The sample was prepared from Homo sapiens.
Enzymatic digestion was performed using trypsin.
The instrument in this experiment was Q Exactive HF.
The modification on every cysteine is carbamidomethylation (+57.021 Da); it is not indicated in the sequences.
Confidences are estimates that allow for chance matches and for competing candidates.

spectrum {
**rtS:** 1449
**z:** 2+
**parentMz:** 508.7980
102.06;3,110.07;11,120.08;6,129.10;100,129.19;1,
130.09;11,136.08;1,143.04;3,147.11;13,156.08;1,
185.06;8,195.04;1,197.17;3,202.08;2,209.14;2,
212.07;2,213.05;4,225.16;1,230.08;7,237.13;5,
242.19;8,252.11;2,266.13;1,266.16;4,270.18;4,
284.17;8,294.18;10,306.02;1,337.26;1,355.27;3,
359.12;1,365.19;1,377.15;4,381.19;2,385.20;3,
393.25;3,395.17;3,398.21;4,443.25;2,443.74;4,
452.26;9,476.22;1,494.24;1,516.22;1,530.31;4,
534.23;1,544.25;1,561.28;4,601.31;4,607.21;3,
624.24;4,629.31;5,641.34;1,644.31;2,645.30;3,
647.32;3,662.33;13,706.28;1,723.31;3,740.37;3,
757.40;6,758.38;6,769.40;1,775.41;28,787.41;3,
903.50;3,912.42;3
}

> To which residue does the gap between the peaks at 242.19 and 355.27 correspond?
That is a gap of 113.08, so it matches leucine or isoleucine (L/I) (residue mass 113.08).

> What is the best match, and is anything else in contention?
IKLTYNHK
Conf.: 99%

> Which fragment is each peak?
y1-H2O at 129.10; y6 at 775.41; y1 at 147.11; y5 at 662.33; imm H at 110.07; y1-NH3 at 130.09; y7(2+) at 452.26; b2 at 242.19; y2 at 284.17; y6-NH3 at 758.38; y6-H2O at 757.40; y3 at 398.21; y4 at 561.28; y2-H2O at 266.16; y7-NH3(2+) at 443.74; b3 at 355.27; y7 at 903.50; y5-NH3 at 645.30; y7-H2O(2+) at 443.25; y5-H2O at 644.31; y3-NH3 at 381.19; int(TYNH) at 516.22; imm Y at 136.08; y4-NH3 at 544.25; b2-NH3 at 225.16; b3-H2O at 337.26

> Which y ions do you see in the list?
y1, y2, y3, y4, y5, y6 and y7.

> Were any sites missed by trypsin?
Missed after K2; count 1.